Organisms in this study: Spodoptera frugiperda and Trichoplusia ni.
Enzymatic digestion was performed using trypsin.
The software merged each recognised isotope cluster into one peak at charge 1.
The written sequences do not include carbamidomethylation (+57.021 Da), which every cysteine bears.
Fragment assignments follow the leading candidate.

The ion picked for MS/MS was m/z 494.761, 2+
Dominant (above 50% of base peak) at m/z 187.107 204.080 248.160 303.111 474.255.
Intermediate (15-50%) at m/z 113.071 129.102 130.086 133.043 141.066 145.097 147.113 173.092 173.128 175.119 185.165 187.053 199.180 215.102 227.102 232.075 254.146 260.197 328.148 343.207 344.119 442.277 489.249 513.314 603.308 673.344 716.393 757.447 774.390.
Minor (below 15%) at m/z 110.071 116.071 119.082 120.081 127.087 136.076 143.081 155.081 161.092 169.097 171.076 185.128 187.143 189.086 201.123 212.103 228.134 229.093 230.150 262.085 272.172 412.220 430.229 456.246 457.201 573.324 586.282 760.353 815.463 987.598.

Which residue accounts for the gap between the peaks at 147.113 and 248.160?
gap=101.047; residue=threonine (T); residue mass=101.048

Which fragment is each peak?
y1 at 147.113; y2 at 248.160; y4 at 474.255; y5 at 573.324; y7 at 757.447; b2 at 232.075; b3 at 303.111; y1-H2O at 129.102; y1-NH3 at 130.086; y2-H2O at 230.150; y4-H2O at 456.246; a1 at 133.043; a2 at 204.080; internal PET at 328.148

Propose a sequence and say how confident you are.
CAALVPETK
Confidence: 0.99

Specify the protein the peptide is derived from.
Glyoxylate reductase/hydroxypyruvate reductase (SFRICE_025574, A0A2H1WZW6, Spodoptera frugiperda), residues 234 to 242; number of other genes with the same peptide: 1.

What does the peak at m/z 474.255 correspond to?
The ion y4 accounts for m/z 474.255: the last 4 residues (PETK), charge 1+.

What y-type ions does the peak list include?
y1, y2, y4, y5 and y7.

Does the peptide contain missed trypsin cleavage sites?
None were missed.